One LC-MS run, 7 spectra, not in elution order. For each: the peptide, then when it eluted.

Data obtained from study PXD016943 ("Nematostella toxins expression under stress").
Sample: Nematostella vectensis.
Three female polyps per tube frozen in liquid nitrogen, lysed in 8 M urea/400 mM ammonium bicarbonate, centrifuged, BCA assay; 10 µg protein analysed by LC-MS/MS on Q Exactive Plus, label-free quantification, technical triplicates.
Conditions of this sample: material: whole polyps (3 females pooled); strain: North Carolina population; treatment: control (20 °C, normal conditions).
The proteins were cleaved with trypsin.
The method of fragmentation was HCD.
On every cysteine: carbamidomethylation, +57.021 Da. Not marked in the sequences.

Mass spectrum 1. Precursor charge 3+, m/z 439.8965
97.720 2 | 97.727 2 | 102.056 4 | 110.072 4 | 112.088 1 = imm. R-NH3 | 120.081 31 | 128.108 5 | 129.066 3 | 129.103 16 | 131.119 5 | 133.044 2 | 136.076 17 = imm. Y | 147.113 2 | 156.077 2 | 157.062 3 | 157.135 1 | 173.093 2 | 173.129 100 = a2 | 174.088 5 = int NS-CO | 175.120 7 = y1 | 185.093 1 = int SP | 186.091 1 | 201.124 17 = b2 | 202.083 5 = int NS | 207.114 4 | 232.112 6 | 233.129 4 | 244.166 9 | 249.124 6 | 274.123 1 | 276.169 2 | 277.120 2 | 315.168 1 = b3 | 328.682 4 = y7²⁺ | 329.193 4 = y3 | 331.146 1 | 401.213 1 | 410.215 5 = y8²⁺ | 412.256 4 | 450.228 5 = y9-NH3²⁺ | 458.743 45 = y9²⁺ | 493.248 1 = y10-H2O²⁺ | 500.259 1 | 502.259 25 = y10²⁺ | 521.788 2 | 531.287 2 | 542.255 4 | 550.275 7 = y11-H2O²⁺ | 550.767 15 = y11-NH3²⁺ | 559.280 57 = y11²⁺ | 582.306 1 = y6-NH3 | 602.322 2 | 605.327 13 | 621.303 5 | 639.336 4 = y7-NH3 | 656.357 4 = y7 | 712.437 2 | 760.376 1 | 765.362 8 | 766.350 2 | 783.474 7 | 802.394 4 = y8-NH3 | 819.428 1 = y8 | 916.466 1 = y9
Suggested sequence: SLNSPYGGGRPGR
Assignment confidence: very strong
RT (min): 37.7

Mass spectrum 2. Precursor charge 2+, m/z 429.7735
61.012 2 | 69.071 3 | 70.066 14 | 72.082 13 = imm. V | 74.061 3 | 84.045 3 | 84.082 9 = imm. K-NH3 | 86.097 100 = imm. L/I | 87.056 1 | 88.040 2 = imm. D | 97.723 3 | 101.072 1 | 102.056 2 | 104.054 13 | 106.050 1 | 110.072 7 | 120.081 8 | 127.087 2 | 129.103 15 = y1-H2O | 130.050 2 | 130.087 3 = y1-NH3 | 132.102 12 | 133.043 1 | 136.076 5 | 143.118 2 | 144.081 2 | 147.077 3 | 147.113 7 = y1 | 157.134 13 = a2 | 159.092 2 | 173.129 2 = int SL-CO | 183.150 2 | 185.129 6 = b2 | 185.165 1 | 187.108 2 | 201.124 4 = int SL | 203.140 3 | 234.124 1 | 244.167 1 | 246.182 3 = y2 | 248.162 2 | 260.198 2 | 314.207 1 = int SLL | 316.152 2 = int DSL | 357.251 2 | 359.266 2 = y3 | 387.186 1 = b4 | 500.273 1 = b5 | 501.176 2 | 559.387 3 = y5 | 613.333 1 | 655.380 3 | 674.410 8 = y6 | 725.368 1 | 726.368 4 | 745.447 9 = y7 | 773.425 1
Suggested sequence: IADSLLVK
Assignment confidence: very strong
RT (min): 64.6

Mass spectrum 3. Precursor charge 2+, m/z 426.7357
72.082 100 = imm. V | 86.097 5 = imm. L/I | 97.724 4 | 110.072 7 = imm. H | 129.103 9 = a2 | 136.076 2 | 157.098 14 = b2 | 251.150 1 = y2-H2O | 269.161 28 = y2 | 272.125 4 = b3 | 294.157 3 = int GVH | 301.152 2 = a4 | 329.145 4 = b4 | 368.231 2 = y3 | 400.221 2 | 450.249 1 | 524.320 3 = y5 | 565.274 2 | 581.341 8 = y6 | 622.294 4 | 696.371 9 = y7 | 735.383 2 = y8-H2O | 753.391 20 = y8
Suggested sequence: VGDGVGVHL
Assignment confidence: very strong
RT (min): 65.4

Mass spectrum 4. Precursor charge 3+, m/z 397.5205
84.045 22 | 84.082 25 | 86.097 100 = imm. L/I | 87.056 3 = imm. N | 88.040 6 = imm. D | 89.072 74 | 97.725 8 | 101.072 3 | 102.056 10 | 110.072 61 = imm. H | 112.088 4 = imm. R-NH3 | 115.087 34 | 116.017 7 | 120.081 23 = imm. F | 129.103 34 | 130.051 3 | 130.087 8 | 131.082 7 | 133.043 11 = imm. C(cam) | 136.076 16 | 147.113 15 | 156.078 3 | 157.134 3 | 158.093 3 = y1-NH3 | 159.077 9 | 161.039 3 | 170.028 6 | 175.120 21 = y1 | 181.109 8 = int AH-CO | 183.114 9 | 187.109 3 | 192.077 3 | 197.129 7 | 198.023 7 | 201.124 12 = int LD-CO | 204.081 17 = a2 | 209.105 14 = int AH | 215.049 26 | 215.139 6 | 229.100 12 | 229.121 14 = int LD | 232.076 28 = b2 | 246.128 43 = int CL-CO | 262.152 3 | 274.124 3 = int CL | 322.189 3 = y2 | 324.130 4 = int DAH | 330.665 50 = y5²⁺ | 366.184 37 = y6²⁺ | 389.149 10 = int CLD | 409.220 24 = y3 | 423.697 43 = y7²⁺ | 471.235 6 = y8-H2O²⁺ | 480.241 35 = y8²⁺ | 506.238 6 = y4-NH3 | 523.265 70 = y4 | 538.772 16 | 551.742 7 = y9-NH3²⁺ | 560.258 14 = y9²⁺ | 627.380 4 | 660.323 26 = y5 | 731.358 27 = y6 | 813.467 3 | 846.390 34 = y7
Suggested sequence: ACLDAHNSFR
Assignment confidence: very strong
RT (min): 39.4

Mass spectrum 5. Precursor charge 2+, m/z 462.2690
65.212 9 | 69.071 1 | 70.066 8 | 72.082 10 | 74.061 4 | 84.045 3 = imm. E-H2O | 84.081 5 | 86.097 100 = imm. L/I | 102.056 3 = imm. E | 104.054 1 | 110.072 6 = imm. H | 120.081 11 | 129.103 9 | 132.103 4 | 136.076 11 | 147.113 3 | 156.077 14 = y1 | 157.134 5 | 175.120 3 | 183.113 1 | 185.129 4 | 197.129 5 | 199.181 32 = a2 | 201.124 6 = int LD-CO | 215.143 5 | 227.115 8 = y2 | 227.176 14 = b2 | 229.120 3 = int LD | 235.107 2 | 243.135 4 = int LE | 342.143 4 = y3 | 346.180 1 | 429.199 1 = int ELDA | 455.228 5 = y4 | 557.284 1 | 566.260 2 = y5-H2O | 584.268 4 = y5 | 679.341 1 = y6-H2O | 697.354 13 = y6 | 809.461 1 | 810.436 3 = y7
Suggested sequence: ILLELDAH
Assignment confidence: very strong
RT (min): 90.5

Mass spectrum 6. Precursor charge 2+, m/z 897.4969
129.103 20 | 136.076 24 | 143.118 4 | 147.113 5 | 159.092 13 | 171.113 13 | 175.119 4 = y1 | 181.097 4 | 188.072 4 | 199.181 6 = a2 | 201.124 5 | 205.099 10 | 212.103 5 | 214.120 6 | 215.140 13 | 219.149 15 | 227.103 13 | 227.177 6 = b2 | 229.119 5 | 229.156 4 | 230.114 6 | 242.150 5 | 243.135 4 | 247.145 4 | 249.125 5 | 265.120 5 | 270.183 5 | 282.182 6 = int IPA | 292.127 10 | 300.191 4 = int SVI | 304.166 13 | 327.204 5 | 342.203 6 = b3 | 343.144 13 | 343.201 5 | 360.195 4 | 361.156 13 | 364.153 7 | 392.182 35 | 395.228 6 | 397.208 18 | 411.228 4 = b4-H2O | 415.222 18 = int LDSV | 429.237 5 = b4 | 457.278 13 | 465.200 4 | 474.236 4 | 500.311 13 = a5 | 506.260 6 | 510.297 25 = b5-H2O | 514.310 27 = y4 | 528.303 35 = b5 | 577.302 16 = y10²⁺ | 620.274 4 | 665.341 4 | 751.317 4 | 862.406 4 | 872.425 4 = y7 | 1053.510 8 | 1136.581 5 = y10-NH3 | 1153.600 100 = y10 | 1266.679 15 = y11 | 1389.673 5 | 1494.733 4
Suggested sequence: ILDSVIPALNEDPNKR
Assignment confidence: very strong
RT (min): 93.2

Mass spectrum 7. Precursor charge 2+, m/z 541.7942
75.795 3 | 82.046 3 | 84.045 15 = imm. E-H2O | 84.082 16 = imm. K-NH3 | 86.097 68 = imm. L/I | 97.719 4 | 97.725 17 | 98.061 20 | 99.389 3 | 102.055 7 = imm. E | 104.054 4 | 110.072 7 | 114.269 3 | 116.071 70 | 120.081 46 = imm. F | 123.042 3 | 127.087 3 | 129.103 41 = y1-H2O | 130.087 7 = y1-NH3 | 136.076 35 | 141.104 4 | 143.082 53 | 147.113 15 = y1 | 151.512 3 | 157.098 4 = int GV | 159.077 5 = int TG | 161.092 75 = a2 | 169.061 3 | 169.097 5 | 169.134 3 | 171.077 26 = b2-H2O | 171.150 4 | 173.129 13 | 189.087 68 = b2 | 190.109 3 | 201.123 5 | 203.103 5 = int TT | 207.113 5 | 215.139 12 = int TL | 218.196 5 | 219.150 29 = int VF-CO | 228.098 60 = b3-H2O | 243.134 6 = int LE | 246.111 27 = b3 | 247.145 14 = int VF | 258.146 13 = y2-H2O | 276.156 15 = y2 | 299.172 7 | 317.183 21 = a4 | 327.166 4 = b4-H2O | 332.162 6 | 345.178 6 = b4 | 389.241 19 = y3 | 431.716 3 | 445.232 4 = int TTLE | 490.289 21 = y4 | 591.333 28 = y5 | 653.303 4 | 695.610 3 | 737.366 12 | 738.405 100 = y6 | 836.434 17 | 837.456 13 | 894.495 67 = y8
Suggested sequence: STGVFTTLEK
Assignment confidence: very strong
RT (min): 68.7